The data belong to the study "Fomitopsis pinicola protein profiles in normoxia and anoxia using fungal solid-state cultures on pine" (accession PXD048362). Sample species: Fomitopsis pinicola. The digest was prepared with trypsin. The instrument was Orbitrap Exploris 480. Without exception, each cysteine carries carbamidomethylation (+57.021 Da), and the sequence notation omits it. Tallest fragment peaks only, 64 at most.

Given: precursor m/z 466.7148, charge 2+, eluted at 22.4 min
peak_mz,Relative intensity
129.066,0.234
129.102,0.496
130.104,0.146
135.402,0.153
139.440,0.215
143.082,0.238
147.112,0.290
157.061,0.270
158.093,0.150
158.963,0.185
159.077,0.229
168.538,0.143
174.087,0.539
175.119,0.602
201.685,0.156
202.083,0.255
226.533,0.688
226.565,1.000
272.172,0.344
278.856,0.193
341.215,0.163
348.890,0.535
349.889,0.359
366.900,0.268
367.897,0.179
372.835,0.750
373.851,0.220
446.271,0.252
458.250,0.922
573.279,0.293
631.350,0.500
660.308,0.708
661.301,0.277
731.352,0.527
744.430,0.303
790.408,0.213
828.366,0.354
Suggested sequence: NSASDWPR - very high
PTMs: none
Calculated mass: 931.4148 Da
Mass error: +0.3 ppm
Matched intensity: 33%
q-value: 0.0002
Protein: Glycosyl hydrolase family 30 TIM-barrel domain-containing protein (FOMPIDRAFT_60443, S8DVA9)
Location: 442-449
Neutral mass: 931.415 Da
Order taken from the database: N1-S2
Peak assignments:
m/z 175.119: y1
m/z 272.172: y2
m/z 458.250: y3
m/z 573.279: y4
m/z 660.308: y5
m/z 731.352: y6
m/z 202.083: b2
m/z 158.093: y1-NH3
m/z 174.087: a2